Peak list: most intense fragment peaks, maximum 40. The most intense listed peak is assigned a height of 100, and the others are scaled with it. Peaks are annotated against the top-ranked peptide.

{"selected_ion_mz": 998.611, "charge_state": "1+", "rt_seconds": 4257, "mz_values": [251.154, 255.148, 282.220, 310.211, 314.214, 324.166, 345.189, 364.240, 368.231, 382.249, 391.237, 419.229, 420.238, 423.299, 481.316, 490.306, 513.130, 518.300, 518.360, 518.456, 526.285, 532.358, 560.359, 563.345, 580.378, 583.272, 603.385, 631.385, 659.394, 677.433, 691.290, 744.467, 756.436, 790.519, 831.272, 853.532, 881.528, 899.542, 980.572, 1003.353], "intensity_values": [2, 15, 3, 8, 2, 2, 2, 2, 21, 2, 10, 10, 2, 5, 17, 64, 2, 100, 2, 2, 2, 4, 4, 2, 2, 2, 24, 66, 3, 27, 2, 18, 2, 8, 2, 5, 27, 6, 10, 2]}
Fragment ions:
255.148	y_2 +HV
368.231	y_3 +L
481.316	y_4 +I
580.378	y_5 +V
677.433	y_6 +P
790.519	y_7 +L
419.229	b_4
518.300	b_5 +V
631.385	b_6 +I
744.467	b_7 +L
881.528	b_8 +H
391.237	a_4
490.306	a_5
603.385	a_6
853.532	a_8
251.154	int(LH)
310.211	int(LPV)
364.240	int(ILH)
423.299	int(LPVI)
560.359	int(PVILH)
420.238	b_4 isotope
Ranked matches:
1) (-17.03)-QPLPVILHV - high, 99%
Molecular formula: C49H79N11O11
Calculated mass: 997.5961 Da
Intensity explained: 90%
Cleavages seen: 7 of 8
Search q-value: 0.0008
Organism: Homo sapiens
Residues the ladder does not order: Q1-P2

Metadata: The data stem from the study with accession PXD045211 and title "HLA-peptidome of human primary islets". Origin (species): Homo sapiens. Conditions of this sample: material: pancreatic islets; clinical group: non-diabetic donor; treatment: none (untreated); extract: HLA class I-bound peptides (W6/32 immunoprecipitation). No protease step here; the peptides were measured undigested. Acquisition instrument: timsTOF SCP.